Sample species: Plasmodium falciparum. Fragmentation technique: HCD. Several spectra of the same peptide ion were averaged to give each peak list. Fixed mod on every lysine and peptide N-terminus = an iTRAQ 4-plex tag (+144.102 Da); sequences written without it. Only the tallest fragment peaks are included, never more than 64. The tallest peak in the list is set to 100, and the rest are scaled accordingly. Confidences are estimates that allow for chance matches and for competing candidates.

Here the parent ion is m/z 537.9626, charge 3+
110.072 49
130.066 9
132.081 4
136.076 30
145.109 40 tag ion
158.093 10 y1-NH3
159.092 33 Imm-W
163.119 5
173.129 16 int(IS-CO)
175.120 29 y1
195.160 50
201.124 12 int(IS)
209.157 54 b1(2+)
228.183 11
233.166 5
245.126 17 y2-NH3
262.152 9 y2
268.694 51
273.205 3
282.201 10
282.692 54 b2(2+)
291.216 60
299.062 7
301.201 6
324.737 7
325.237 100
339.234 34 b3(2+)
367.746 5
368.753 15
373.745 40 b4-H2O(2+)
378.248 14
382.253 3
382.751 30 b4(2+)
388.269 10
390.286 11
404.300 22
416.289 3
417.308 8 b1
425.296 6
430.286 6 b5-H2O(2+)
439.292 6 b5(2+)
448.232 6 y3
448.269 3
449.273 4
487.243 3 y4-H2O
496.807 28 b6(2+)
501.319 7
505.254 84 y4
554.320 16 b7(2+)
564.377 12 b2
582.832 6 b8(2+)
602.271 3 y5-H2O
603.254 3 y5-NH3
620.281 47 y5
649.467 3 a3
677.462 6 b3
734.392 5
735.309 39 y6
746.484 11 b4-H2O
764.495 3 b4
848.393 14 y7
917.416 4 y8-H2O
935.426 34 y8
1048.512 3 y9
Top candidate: KFISLDDGWSR, confident
Theoretical neutral mass: 1610.8660 Da; Share of listed intensity explained: 58%; Backbone bonds with an ion: 10 of 10; Protein's organism: Plasmodium falciparum